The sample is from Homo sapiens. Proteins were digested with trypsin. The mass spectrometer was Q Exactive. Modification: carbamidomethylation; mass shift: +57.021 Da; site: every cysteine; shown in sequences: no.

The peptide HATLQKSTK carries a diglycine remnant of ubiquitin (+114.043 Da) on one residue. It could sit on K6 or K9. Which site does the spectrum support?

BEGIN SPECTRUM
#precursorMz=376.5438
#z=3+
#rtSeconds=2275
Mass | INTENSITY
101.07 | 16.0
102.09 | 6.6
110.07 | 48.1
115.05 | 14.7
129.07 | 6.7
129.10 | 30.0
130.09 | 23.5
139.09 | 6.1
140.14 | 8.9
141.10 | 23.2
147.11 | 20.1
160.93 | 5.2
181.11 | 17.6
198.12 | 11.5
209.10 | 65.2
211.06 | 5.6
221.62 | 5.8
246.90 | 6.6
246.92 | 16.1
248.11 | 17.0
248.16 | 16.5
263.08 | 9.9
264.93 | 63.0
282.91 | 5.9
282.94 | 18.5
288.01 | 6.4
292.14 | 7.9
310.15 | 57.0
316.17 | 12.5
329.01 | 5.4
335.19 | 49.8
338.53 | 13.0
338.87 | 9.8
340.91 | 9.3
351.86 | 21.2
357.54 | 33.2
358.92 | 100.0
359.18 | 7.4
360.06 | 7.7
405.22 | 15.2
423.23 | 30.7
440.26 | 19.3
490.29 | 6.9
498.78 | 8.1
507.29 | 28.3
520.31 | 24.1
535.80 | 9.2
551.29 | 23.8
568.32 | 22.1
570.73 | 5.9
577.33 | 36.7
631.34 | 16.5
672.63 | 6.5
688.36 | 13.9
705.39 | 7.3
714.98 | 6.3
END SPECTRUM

The modification sits at K6, so the peptide is HATLQK[GG]STK. Evidence: y1 at 147.11, y2 at 248.16 and y3 at 335.19. Fits K6. Does not fit K9.

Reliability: firm
Explained peaks: 147.11 = y1; 248.16 = y2; 335.19 = y3; 577.33 = y4; 705.39 = y5; 209.10 = b2; 310.15 = b3; 423.23 = b4; 551.29 = b5; 129.10 = y1-H2O; 130.09 = y1-NH3; 688.36 = y5-NH3; 292.14 = b3-H2O; 405.22 = b4-H2O; 181.11 = a2; 101.07 = immonium Q; 110.07 = immonium H